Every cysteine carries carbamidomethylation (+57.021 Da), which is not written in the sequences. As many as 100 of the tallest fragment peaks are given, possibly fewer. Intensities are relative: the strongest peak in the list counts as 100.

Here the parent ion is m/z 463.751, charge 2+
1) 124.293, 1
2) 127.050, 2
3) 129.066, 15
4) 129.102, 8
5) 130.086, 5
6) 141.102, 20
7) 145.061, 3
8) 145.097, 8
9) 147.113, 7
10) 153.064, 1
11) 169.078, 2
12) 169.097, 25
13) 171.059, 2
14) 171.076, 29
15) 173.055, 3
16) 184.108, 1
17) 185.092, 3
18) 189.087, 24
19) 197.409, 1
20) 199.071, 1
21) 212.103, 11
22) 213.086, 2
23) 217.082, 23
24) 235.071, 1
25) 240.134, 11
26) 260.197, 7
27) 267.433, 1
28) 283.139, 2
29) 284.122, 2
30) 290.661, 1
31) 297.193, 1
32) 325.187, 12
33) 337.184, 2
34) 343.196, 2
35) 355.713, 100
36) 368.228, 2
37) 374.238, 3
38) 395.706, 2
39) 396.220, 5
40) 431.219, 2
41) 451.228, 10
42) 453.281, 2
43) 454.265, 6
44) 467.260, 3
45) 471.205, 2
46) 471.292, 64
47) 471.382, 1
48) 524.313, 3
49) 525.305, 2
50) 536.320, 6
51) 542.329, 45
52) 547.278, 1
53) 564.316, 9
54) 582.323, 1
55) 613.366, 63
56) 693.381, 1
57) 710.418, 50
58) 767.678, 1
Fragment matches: 129.102: y1-H2O, 130.086: y1-NH3, 141.102: internal-PA-CO, 147.113: y1, 169.097: internal-PA, 184.108: internal-PN-CO, 185.092: internal-DP-CO, 189.087: a2, 199.071: b2-H2O, 212.103: internal-PN, 213.086: internal-DP, 217.082: b2, 240.134: internal-PAA, 260.197: y2, 283.139: internal-APN, 284.122: internal-DPA, 325.187: internal-PNL, 337.184: internal-PAAP, 355.713: y7++, 374.238: y3, 451.228: internal-PAAPN, 453.281: y4-H2O, 454.265: y4-NH3, 471.292: y4, 525.305: y5-NH3, 542.329: y5, 564.316: internal-PAAPNL, 613.366: y6, 710.418: y7
Candidates, best first:
- TDPAAPNLK | 0.99
PTMs: none
Elemental formula: C40H67N11O14
Calculated mass: 925.4869 Da
Intensity explained: 83%
Bond coverage: 7 of 8
Protein: Talin-1 (TLN1, Q9Y490)
Cleavage: one end was not made by the enzyme
Residues whose order the peaks leave open: T1-D2

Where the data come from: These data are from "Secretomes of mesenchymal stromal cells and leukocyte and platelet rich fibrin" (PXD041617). The origin of the sample is Homo sapiens. Experimental condition: material: L-PRF conditioned medium; extract: conditioned medium, 3 kDa ultrafiltration. enzyme=trypsin. Instrument: LTQ Orbitrap Elite, HCD.